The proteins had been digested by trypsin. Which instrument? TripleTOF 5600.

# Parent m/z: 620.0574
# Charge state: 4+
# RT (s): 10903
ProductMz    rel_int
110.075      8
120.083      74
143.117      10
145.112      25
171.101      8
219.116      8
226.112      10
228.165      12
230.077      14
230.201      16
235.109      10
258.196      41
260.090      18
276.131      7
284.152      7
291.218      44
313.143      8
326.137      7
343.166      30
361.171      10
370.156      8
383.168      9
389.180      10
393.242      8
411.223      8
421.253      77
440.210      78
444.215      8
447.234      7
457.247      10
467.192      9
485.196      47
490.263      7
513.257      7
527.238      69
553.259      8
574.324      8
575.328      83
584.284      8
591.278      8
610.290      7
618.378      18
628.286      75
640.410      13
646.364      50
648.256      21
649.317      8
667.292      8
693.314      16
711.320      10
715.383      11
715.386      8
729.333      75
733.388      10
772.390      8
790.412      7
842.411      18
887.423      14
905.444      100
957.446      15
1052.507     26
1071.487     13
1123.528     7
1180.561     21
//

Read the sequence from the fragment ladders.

The 4+ precursor ion, m/z 620.0574, has neutral mass 2476.200 Da.

y series, C-terminal end first, starting from the mass of water plus a proton (19.018):
y1 291.218: +272.200 = K(+144.10)
y2 440.210: +148.992 = C(+45.99)
y3 527.238: +87.028 = S
y4 628.286: +101.048 = T
y5 729.333: +101.047 = T
y6 842.411: +113.078 = L/I
y7 957.446: +115.035 = D
y8 1071.487: +114.041 = N
MH+ - last y ion: 1405.72 = a gap of unknown composition

The b series is read from the N-terminus and starts from a proton (1.007):
b1 258.196: +257.189 = L/I with the terminal +144.10
b2 421.253: +163.057 = Y
b4 575.328: +154.075 = a gap consistent with G + P
b5 646.364: +71.036 = A
b6 733.388: +87.024 = S
b7 790.412: +57.024 = G
b8 905.444: +115.032 = D
b9 1052.507: +147.063 = F
b10 1123.528: +71.021 = A
b11 1180.561: +57.033 = G

Across the two ladders, b 1180.561 to the complement of y 1071.487: 226.17 = a gap consistent with L/I + L/I

The steps fix [iTRAQ4plex]-LY<154.075>ASGDFAG<226.17>NDLTTSC[Methylthio]K[iTRAQ4plex], where a mass stands for residues that they leave open. Mass does not tell L from I, so L stands for either.

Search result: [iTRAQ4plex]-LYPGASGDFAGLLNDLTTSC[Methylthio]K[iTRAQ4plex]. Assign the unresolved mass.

PG accounts for the 154.075 gap (calc. 154.074).
LL accounts for the 226.17 gap (calc. 226.168).
The peptide's calculated mass is 2476.222 Da.

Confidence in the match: 99%
Matched peaks:
905.444 b8+
575.328 b4+
440.210 y2+
421.253 b2+
628.286 y4+
729.333 y5+
120.083 imm(F)
527.238 y3+
646.364 b5+
485.196 internal PGASGD
291.218 y1+
258.196 b1+
1052.507 b9+
1180.561 b11+
842.411 y6+
230.201 a1+
957.446 y7+
887.423 b8-H2O+
230.077 internal ND
1071.487 y8+
711.320 y5-H2O+
733.388 b6+
389.180 internal YPGA
715.386 b6-H2O+
649.317 y10++
772.390 b7-H2O+
584.284 y9-NH3++
276.131 internal FAG
1123.528 b10+
790.412 b7+
610.290 y4-H2O+